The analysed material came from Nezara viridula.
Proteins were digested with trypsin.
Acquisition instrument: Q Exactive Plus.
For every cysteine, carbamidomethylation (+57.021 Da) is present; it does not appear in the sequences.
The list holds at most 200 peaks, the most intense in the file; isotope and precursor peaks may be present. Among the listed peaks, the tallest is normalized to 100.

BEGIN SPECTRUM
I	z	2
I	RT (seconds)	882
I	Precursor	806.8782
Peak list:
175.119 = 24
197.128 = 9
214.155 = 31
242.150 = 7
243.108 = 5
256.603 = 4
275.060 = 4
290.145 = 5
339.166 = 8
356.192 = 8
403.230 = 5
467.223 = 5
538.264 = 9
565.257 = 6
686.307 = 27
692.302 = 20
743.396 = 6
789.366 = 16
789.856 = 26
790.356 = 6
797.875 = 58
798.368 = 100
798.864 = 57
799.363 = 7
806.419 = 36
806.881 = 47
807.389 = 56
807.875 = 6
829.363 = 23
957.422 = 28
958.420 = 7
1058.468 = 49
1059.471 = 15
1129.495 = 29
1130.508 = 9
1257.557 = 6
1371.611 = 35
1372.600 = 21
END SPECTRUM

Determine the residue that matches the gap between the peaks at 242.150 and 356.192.
Between the peaks lies a gap of 114.042, matching asparagine (N), for which the residue mass is 114.043.

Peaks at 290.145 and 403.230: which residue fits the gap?
The spacing comes out at 113.085. That corresponds to leucine or isoleucine (L/I), residue mass 113.084.

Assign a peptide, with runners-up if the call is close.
{"QINQATGAHCELDR": "99%"}

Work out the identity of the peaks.
175.119 -> y1, 214.155 -> a2, 242.150 -> b2, 243.108 -> int NQ, 290.145 -> y2, 339.166 -> b3-NH3, 356.192 -> b3, 403.230 -> y3, 467.223 -> b4-NH3, 538.264 -> b5-NH3, 565.257 -> y10(2+), 686.307 -> y12(2+), 692.302 -> y5, 797.875 -> precursor-H2O(2+), 798.368 -> precursor-NH3(2+), 798.864 -> precursor-NH3(2+) iso1, 799.363 -> precursor-NH3(2+) iso2, 806.881 -> precursor(2+), 807.389 -> precursor(2+) iso1, 829.363 -> y6, 957.422 -> y8, 958.420 -> y8 iso1, 1058.468 -> y9, 1059.471 -> y9 iso1, 1129.495 -> y10, 1130.508 -> y10 iso1, 1257.557 -> y11, 1371.611 -> y12

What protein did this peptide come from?
K Homology domain-containing protein (NEZAVI_LOCUS4686, A0A9P0H3E7), residues 319 to 332.